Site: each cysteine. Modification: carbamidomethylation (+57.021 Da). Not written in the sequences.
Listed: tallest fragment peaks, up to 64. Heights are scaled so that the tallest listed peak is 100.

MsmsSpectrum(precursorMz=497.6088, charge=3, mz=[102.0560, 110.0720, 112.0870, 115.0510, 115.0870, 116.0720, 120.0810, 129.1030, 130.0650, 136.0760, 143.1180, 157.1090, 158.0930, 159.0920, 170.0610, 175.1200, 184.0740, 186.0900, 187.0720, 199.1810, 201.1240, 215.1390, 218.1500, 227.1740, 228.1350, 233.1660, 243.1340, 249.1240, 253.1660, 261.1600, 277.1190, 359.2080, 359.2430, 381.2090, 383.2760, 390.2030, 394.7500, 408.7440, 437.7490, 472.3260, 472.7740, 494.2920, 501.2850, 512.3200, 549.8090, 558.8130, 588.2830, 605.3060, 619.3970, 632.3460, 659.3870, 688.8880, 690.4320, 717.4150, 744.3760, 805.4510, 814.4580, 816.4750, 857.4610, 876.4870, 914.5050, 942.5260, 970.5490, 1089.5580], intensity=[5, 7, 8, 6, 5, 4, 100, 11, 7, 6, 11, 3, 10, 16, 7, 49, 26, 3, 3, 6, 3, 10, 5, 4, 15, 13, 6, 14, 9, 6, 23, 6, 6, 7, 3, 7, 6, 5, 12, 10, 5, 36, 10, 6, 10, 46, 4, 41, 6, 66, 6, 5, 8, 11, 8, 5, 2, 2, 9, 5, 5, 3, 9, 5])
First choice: GGLFELLRPFGER 99%
Modified residues: none | Precursor mass error: +0.3 ppm | Matched intensity: 71% | Protein match: TRAPP complex protein TRS85 (NCU05213, Q7S9C1) | Location: 148-160 | Taxon: Neurospora crassa | Stretches of unproven order: P9-E12
Peak labels: immonium E at 102.0560; immonium R-17 at 112.0870; b2 at 115.0510; immonium F at 120.0810; y1-18 at 157.1090; y1-17 at 158.0930; y1 at 175.1200; internal-GE at 187.0720; internal-LL-28 at 199.1810; internal-EL-28 at 215.1390; internal-LL at 227.1740; b3 at 228.1350; internal-LF-28 at 233.1660; internal-EL at 243.1340; internal-FE-28 at 249.1240; internal-LF at 261.1600; internal-FE at 277.1190; y6(2+) at 381.2090; internal-LLR at 383.2760; internal-LFE at 390.2030; y7(2+) at 437.7490; y8(2+) at 494.2920; internal-ELLR at 512.3200; y9-18(2+) at 549.8090; y9(2+) at 558.8130; y5-17 at 588.2830; y5 at 605.3060; y10(2+) at 632.3460; y11(2+) at 688.8880; y6-17 at 744.3760; y7-17 at 857.4610; y8-17 at 970.5490

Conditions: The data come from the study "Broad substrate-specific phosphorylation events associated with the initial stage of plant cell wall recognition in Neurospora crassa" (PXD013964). Taxon: Neurospora crassa. Cleavage enzyme: trypsin. MS instrument: Q Exactive.